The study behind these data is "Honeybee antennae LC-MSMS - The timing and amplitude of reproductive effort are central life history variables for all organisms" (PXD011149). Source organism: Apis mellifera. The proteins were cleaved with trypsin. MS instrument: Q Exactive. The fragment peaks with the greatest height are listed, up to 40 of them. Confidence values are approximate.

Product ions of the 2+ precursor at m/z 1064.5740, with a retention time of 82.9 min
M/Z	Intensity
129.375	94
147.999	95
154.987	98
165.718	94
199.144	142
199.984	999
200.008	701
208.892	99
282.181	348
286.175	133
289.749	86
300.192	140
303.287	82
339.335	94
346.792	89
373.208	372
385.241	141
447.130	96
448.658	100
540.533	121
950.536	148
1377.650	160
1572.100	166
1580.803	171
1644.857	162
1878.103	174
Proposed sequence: VVTIAPGIFDTPM[+15.9949]LGNLPEK
Posterior probability: 0.90
Calculated mass: 2127.1286 Da | Error: +2.3 ppm | Explained intensity: 28% | Bonds covered: 3 of 19 | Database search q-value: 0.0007 | Protein match: 3-hydroxyacyl-CoA dehydrogenase type-2 (725274, A0A7M7G1R7) | Protein positions: 186-205 | Protein's organism: Apis mellifera | Precursor neutral mass: 2127.133 Da | Order not shown by the fragments: I4-L17, P18-K20
Explained peaks: 373.208 (y3+), 282.181 (b3-H2O+), 950.536 (y9-CH4SO+), 199.144 (b2+), 385.241 (internal VTIA), 300.192 (b3+), 286.175 (internal TIA)